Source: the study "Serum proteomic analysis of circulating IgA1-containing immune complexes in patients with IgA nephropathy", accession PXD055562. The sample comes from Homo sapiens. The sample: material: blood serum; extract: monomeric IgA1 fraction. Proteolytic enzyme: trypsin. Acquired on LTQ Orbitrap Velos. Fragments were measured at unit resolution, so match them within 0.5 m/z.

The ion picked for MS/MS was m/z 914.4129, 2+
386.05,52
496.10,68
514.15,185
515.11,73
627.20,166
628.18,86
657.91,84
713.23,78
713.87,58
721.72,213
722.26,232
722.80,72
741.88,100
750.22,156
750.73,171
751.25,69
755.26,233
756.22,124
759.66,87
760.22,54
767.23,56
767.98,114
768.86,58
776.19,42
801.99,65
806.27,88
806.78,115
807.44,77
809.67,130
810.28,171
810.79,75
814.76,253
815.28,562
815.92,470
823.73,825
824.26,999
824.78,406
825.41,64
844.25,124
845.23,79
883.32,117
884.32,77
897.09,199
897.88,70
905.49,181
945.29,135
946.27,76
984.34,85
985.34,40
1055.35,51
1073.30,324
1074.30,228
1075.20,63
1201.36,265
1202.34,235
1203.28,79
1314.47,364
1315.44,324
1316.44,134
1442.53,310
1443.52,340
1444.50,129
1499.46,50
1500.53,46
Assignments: no assignments
First choice: no reliable match